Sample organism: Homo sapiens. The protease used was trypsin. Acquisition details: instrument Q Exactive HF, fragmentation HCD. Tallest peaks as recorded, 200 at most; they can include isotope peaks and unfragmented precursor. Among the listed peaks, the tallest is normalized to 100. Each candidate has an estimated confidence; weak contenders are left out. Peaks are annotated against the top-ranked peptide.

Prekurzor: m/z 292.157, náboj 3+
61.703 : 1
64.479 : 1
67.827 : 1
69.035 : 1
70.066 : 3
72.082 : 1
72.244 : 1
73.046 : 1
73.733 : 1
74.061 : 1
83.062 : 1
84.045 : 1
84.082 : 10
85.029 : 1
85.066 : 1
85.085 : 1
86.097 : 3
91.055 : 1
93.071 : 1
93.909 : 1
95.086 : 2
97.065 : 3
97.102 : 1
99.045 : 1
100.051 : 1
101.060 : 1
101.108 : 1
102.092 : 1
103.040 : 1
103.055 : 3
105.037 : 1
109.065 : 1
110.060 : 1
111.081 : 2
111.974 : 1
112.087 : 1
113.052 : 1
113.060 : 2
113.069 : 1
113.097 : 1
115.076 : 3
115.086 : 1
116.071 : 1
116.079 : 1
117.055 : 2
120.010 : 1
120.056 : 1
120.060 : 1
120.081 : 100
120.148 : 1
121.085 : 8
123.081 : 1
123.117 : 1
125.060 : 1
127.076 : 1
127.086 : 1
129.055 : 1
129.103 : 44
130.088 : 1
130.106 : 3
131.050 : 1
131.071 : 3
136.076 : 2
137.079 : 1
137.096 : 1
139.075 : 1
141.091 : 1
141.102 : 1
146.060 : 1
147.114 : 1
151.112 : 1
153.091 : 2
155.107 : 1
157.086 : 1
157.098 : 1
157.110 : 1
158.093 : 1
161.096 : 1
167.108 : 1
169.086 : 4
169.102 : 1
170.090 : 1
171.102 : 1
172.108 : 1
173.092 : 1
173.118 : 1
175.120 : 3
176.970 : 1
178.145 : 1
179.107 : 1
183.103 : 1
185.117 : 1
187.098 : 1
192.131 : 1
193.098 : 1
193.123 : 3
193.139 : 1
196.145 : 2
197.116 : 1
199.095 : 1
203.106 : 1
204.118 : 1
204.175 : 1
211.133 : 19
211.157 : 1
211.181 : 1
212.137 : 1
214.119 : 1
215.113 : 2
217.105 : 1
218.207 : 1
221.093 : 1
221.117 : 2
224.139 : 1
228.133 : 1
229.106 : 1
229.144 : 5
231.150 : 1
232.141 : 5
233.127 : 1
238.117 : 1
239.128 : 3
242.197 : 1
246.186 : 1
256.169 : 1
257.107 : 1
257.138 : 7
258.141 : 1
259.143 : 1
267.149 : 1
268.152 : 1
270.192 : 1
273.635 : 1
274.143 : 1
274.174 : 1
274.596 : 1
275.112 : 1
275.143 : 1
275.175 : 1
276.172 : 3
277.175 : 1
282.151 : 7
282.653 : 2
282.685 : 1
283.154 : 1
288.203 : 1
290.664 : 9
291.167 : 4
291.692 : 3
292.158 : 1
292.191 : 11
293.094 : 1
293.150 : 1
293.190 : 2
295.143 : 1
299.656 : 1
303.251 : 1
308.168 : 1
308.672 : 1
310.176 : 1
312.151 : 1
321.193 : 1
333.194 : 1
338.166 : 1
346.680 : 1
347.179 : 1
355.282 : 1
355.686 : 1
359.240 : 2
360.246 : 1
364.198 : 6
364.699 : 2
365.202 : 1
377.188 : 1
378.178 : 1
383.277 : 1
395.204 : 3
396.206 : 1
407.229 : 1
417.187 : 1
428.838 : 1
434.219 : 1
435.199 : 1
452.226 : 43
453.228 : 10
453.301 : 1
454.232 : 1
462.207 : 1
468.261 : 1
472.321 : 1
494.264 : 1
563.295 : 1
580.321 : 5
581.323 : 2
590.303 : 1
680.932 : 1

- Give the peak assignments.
  y1 +R = 175.12 | y2 +G = 232.14 | y3 +Y = 395.20 | y4 +G = 452.23 | y5 +K = 580.32 | y6^2 +F = 364.20 | b2 +FF = 295.14 | y1-H2O = 157.11 | y1-NH3 = 158.09 | y2-NH3 = 215.11 | y3-NH3 = 378.18 | y4-NH3 = 435.20 | y5-NH3 = 563.30 | y5-NH3^2 = 282.15 | y6-NH3^2 = 355.69 | a2 = 267.15 | precursor^3 = 292.16 | internal-GY-CO = 193.10 | internal-GY = 221.09 | internal-FK = 276.17 | internal-FKG = 333.19 | Imm-K-NH3 = 84.08 | Imm-K = 101.11 | Imm-R-NH3 = 112.09 | Imm-F = 120.08 | Imm-Y = 136.08 | Imm-K-NH3 isotope = 85.09 | Imm-F isotope = 121.09 | Imm-Y isotope = 137.08 | a2 isotope = 268.15 | internal-FK isotope = 277.18 | y5-NH3^2 isotope = 282.65 | y5-NH3^2 2nd isotope = 283.15 | y6^2 isotope = 364.70 | y6^2 2nd isotope = 365.20 | y3 isotope = 396.21 | y4 isotope = 453.23 | y4 2nd isotope = 454.23 | y5 isotope = 581.32

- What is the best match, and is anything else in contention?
  FFKGYGR
Assignment confidence: high
Close rivals: n/a

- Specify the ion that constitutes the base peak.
  What appears at m/z 120.081 is Imm-F, namely the immonium ion of phenylalanine.

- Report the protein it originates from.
  Serine/arginine-rich splicing factor 5 (SRSF5, Q13243), residues 23 to 29.

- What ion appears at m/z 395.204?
  That's y3 at m/z 395.204, in other words the last 3 residues (YGR), charge 1+.